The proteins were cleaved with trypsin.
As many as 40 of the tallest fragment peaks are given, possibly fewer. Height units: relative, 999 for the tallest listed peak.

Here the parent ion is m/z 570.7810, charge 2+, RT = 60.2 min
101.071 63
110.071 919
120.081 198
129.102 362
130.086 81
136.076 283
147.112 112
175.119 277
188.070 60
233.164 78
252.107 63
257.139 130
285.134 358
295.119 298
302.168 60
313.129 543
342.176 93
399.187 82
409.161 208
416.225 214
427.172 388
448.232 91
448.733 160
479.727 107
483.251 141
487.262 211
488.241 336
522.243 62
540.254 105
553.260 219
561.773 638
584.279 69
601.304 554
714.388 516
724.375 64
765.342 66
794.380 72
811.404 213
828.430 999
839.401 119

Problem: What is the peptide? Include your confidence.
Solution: [+27.9949]-FHNLNAGPSR - highly likely

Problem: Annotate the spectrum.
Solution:
828.430  y8
110.071  immonium H
561.773  prec-H2O++
601.304  y6
313.129  b2
714.388  y7
427.172  b3
285.134  a2
295.119  b2-H2O
175.119  y1
416.225  y4
811.404  y8-NH3
487.262  y5
409.161  b3-H2O
120.081  immonium F
483.251  y9++
540.254  b4
342.176  y3-NH3
584.279  y6-NH3
252.107  internal HN
522.243  b4-H2O